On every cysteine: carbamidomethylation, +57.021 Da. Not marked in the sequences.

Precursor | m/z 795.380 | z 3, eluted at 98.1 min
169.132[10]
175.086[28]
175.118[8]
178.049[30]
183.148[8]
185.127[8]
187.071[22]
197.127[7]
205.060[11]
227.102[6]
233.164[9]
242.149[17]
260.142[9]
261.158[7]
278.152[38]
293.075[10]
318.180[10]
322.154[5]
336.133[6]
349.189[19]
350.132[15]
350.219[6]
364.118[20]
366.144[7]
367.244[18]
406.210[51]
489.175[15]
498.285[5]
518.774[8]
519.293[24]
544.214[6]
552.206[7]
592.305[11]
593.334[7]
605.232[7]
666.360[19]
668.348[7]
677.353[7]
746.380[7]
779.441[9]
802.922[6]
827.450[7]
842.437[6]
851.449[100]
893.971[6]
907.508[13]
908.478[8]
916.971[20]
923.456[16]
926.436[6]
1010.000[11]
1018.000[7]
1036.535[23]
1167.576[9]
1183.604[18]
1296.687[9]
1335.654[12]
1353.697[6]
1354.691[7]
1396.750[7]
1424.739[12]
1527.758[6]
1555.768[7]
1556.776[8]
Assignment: ADYW[+15.9949]MPLRPESDGALFLGAMK
Posterior probability: 0.50
Next best: ADYWM[+15.9949]PLRPESDGALFLGAMK - 0.50
The doubt is over which residue is modified.
Protein match: Putative Nitrite oxidoreductase, alpha subunit (NITMOv2_4538, A0A0K2GJY5)
Residues: 345-365
Taxon: Nitrospira moscoviensis
Observed mass: 2383.118 Da
Annotated peaks for the leading candidate: y2 278.152, y3 349.189, y4 406.210, y5 519.293, y6 666.360, y7 779.441, y9 907.508, y13 1335.654, y14++ 746.380, y15++ 802.922, y16++ 851.449, y17++ 916.971, y18++ 1018.000, b2 187.071, b3 350.132, b4 552.206, y2-H2O 260.142, y16-H2O++ 842.437, internal-AL 185.127, internal-PE 227.102, internal-LF-CO 233.164, internal-GAL 242.149, internal-LF 261.158, internal-FLG 318.180, internal-YW[+15.9949] 366.144, internal-PLR 367.244, internal-MPLR 498.285, internal-PLRPE 593.334

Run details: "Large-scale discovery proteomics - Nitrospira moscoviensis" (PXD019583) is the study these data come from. The sample is from Nitrospira moscoviensis. Conditions of this sample: run type: fraction series; strain: M-1; genome: NZ_CP011801.1; material: cells; medium: NOB mineral salts medium with nitrite; setting: membrane bioreactor, steady state; extract: soluble protein fraction, high pH reversed-phase fractionated; fraction: high pH fraction 6. Protease: trypsin. Instrument = Q Exactive.